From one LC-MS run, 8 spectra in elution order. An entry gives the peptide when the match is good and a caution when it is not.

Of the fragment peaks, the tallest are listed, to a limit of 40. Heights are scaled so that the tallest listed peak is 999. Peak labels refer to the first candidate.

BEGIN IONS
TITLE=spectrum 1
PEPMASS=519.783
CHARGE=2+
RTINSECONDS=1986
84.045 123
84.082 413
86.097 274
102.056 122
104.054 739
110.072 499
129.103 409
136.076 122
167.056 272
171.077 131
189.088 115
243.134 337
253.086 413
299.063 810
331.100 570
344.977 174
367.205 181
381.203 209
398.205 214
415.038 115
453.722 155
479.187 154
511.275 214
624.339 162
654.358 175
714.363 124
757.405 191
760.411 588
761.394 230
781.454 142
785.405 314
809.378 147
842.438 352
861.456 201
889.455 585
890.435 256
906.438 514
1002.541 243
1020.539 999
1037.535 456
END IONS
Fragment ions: y3 398.205, y7 781.454, y2-18 243.134, b6-17 624.339, b7-18 760.411, b7-17 761.394, b7-17(2+) 381.203, b8-18 889.455, b8-17 890.435, precursor-17(2+) 511.275, immonium E-18 84.045, immonium K-17 84.082, immonium L/I 86.097, immonium E 102.056, immonium H 110.072
Candidate: QEAKALHEI [medium, 65%] or something unlisted [very low, 35%]

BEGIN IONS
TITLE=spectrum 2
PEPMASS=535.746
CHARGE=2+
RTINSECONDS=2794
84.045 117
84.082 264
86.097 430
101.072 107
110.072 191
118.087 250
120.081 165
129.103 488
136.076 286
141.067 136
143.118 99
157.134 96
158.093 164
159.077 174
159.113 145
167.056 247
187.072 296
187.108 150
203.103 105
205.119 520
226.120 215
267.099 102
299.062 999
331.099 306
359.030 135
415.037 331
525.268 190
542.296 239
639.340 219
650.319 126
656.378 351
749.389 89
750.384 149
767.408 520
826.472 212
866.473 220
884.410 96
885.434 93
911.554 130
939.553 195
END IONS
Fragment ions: y1 118.087, y6 650.319, y8 884.410, b2 187.072, a2 159.077, immonium E-18 84.045, immonium K-17 84.082, immonium Y 136.076
Candidate: GEAYADMSKV [low, 40%] or something unlisted [low, 60%]

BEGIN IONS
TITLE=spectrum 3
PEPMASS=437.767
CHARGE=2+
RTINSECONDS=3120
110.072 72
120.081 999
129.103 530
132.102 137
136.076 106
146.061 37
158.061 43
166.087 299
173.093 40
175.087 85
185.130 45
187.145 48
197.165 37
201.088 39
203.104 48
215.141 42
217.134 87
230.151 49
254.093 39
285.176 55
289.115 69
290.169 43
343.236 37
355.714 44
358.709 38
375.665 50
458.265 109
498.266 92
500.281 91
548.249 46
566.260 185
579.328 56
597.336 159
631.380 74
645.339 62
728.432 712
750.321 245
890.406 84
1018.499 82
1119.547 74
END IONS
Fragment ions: -
Candidate: unknown

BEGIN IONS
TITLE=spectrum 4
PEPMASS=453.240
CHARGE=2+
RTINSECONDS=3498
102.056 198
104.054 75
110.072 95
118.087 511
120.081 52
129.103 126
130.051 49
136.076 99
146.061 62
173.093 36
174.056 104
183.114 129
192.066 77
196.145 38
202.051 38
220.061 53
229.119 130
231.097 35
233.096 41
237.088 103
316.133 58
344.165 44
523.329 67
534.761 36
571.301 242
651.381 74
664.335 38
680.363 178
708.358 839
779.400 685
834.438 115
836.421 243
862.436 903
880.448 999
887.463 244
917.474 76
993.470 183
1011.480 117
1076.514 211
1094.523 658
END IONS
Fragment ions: -
Candidate: not identified

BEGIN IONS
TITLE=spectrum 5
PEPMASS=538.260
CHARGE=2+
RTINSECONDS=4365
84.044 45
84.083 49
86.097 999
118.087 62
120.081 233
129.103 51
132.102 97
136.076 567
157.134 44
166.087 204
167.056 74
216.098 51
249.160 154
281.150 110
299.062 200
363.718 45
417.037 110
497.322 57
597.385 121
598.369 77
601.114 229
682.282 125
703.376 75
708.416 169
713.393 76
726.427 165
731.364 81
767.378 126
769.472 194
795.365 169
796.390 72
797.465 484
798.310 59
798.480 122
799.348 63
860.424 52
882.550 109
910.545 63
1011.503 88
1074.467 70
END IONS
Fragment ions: -
Candidate: no peptide assigned

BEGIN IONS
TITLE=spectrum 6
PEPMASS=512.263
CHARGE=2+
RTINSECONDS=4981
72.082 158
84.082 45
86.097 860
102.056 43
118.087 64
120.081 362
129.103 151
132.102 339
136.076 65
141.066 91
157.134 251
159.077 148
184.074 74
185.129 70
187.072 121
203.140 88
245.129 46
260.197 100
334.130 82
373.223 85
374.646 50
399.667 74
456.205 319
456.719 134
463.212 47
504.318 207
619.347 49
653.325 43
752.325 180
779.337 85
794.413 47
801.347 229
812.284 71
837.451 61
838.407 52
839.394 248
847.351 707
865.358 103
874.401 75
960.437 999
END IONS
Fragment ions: y1 132.102, y2 260.197, y4 504.318, y5 619.347, y7 837.451, b2 187.072, a2 159.077, int PFK 373.223, immonium K-17 84.082, immonium L/I 86.097, immonium E 102.056, immonium F 120.081
Candidate: GEFADPFKL [fairly high, 90%]

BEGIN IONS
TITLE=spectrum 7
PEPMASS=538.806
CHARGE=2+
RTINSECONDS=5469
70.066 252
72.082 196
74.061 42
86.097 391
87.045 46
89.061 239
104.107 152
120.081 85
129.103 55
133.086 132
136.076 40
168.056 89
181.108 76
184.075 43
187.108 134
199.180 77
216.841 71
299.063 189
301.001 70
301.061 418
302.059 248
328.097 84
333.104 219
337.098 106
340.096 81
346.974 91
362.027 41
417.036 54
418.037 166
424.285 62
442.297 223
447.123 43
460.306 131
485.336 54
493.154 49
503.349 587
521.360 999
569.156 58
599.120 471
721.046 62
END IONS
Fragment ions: -
Candidate: no confident match

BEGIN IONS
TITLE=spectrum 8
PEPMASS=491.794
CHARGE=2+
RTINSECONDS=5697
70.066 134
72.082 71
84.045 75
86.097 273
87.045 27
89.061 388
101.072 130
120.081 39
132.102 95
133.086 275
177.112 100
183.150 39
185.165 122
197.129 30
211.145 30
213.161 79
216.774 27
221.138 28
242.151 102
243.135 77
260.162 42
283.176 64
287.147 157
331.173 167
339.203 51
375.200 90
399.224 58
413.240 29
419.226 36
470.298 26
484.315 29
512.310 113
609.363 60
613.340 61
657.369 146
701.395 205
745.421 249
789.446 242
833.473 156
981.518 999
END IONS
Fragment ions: -
Candidate: unidentified

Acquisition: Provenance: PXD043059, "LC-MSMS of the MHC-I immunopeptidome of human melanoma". The sample was prepared from Homo sapiens. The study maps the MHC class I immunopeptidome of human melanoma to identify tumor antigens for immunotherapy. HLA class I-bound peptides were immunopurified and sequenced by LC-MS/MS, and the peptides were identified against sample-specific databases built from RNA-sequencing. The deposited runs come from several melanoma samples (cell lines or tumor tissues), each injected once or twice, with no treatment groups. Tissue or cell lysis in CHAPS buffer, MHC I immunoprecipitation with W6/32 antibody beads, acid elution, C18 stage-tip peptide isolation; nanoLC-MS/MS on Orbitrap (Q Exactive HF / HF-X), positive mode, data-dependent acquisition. Sample conditions: extract: MHC class I immunoprecipitated peptides. Protease: none.